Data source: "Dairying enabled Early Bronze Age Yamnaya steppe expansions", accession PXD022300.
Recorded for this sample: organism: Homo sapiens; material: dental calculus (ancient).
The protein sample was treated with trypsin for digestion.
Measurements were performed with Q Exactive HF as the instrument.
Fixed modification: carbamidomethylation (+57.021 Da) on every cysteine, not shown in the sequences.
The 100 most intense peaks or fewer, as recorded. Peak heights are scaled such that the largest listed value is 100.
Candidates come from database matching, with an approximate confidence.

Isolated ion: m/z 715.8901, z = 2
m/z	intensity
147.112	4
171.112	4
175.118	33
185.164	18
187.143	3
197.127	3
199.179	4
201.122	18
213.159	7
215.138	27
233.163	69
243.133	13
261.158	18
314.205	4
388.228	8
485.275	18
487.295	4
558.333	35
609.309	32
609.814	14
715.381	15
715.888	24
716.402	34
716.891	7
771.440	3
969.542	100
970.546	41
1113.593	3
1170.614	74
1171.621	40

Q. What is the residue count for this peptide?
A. Its length is 15 residues.

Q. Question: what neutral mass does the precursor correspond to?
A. Computed: 1429.766 Da. Method: (m/z − 1.00728) × 2.

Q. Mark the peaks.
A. y1 175.118; y4 388.228; y5 487.295; y6 558.333; y8 771.440; y10 969.542; y10²⁺ 485.275; y12 1113.593; y13 1170.614; b2 261.158; a2 233.163; p²⁺ 715.888; int LG 171.112; y10 M+1 970.546; y13 M+1 1171.621

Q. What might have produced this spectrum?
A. FLGGSPTNVAVAAAR (prob. 0.99)

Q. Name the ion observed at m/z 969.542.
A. That peak, m/z 969.542, is y10: the last 10 residues (PTNVAVAAAR), charge 1+.

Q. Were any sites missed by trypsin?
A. No.